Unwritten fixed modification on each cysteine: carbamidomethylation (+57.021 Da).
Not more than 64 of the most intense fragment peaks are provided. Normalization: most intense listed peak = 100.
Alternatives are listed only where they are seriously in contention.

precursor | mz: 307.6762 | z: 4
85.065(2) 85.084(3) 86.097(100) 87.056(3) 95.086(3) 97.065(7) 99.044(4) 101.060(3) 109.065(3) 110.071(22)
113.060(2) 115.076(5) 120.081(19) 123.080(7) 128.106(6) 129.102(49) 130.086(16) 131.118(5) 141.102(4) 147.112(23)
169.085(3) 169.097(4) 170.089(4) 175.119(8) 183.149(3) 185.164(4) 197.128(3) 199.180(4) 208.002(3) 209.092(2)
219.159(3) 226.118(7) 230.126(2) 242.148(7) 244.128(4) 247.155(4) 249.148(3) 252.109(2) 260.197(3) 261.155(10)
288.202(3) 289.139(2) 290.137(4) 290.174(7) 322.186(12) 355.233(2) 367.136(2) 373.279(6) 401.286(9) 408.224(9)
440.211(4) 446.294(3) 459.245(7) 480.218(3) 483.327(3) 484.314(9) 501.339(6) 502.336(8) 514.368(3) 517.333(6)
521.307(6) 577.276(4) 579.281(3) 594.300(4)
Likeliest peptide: IKVDNHLFNK (strong)
Monoisotopic mass: 1226.6772 Da
Explained intensity: 54%
Bond coverage: 4 of 9
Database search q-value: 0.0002
Precursor neutral mass: 1226.676 Da
Residues whose order the peaks leave open: I1-H6
What each peak is: 86.10 Imm-L/I | 129.10 y1-H2O | 147.11 y1 | 110.07 Imm-H | 120.08 Imm-F | 130.09 y1-NH3 | 261.16 y2 | 408.22 y3 | 521.31 y4 | 244.13 y2-NH3 | 87.06 Imm-N | 480.22 int DNHL | 367.14 int DNH | 252.11 int NH

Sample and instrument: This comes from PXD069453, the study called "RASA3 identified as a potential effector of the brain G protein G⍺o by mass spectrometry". The analysed material came from Mus musculus. Sample details: material: whole brain lysate immunoprecipitate; treatment: anti-Gαo IP, GTPγS; dose: 100 µM nucleotide; extract: gel plug in-gel tryptic digest. Protein digestion was performed with trypsin. Note that the data were acquired on Q Exactive Plus with HCD fragmentation.